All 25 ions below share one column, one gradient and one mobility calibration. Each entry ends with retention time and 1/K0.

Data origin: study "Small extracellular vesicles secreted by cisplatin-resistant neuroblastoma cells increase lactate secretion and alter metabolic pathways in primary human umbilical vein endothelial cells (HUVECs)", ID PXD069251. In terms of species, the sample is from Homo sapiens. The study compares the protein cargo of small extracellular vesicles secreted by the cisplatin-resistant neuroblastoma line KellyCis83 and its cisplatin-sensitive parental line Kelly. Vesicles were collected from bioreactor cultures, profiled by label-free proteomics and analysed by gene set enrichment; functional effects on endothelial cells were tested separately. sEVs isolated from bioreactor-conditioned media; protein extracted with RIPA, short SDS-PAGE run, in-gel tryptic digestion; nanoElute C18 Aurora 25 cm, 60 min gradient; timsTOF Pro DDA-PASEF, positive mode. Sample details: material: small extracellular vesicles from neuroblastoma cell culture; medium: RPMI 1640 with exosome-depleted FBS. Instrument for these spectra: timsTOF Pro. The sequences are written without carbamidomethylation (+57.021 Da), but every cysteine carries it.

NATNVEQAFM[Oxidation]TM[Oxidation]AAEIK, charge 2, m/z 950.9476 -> 1/K0 1.127, RT 34.7 min
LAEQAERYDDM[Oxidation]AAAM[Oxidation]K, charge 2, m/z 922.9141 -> 1/K0 1.153, RT 14.0 min
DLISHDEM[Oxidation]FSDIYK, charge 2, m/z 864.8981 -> 1/K0 1.083, RT 33.2 min
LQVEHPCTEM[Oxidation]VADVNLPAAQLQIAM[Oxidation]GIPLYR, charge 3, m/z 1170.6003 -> 1/K0 1.110, RT 47.7 min
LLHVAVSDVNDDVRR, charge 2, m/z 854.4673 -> 1/K0 1.144, RT 21.9 min
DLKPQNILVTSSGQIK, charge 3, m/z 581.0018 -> 1/K0 0.878, RT 31.7 min
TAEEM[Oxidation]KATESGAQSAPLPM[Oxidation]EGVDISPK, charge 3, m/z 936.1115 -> 1/K0 0.989, RT 25.3 min
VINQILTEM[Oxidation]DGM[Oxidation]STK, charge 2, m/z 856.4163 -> 1/K0 1.056, RT 24.3 min
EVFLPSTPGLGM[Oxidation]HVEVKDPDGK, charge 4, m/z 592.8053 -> 1/K0 0.896, RT 31.3 min
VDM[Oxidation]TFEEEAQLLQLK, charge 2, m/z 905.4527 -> 1/K0 1.113, RT 44.7 min
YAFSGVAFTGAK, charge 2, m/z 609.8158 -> 1/K0 0.922, RT 32.3 min
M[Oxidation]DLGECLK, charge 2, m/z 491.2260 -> 1/K0 0.823, RT 17.5 min
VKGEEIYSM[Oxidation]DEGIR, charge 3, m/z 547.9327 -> 1/K0 0.818, RT 18.2 min
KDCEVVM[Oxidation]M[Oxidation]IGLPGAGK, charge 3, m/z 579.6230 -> 1/K0 0.807, RT 26.3 min
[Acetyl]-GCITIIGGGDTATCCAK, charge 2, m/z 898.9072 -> 1/K0 1.073, RT 29.7 min
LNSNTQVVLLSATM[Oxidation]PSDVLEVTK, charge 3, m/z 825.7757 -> 1/K0 0.942, RT 45.5 min
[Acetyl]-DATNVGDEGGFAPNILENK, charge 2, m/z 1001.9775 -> 1/K0 1.141, RT 40.0 min
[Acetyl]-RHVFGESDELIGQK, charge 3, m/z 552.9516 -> 1/K0 0.812, RT 24.7 min
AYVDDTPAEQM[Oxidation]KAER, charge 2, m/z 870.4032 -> 1/K0 1.059, RT 12.2 min
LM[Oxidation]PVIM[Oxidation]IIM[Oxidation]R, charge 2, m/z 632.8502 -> 1/K0 0.914, RT 35.1 min
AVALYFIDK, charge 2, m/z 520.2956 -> 1/K0 0.826, RT 36.7 min
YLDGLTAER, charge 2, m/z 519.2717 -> 1/K0 0.851, RT 23.4 min
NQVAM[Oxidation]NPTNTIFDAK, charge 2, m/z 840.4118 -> 1/K0 1.060, RT 27.6 min
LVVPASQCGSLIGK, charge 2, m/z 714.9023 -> 1/K0 0.987, RT 29.4 min
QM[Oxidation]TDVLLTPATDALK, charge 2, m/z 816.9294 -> 1/K0 1.037, RT 36.6 min